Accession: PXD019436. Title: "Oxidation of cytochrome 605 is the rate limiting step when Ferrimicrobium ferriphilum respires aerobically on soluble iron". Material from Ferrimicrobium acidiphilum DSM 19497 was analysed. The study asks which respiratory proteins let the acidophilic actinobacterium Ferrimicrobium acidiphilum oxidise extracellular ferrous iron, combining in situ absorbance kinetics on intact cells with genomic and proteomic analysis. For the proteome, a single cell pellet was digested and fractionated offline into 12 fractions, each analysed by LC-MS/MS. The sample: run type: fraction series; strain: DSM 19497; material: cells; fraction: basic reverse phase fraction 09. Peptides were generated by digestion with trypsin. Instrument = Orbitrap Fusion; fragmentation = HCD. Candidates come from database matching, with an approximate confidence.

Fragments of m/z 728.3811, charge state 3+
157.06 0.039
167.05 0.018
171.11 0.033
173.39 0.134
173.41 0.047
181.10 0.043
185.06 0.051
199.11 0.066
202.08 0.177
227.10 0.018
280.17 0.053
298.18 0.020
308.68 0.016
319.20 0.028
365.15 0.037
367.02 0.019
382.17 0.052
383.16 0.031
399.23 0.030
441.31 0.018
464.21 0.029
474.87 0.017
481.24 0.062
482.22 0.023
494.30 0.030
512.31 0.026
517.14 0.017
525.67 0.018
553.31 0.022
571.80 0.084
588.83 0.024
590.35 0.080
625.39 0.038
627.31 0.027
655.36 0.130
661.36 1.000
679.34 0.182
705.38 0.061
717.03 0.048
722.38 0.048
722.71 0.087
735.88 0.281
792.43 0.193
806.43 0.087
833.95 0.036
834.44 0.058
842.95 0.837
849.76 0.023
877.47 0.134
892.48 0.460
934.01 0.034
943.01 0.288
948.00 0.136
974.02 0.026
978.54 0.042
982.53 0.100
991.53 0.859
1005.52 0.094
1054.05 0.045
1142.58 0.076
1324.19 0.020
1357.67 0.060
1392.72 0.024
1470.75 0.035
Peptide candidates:
1. SNPTVTILSQHQATN[+0.9840]GTLTAK: 0.99
PTMs: deamidation on N15 | Elemental formula: C92H155N27O34 | Intensity explained: 85% | Bond coverage: 14 of 20 | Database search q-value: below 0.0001 | Protein: Bacterial membrane protein YfhO (FEAC_03120, A0A0D8FXK0) | Organism: Ferrimicrobium acidiphilum | Precursor neutral mass: 2182.121 Da | Residues the ladder does not order: S1-N2, S9-Q10, G16-L18, T19-K21
Peak assignments: 171.11 internal PT-CO, 181.10 internal PT-H2O, 185.06 b2-NH3, 199.11 internal PT, 202.08 b2, 280.17 internal PTV-H2O, 298.18 internal PTV, 319.20 y3, 382.17 b4-H2O, 383.16 b4-NH3, 399.23 internal PTVT, 481.24 b5-H2O, 482.22 b5-NH3, 512.31 internal PTVTI, 571.80 y11++, 590.35 y6, 625.39 internal PTVTIL, 627.31 y12-NH3++, 661.36 y19+++, 679.34 y13++, 705.38 y7, 722.38 parent-H2O+++, 722.71 parent-NH3+++, 735.88 y14++, 792.43 y15++, 806.43 y8, 833.95 y16-H2O++, 834.44 y16-NH3++, 842.95 y16++, 877.47 y9, 892.48 y17++, 943.01 y18++, 982.53 y19-H2O++, 991.53 y19++, 1005.52 y10, 1142.58 y11, 1357.67 y13, 1470.75 y14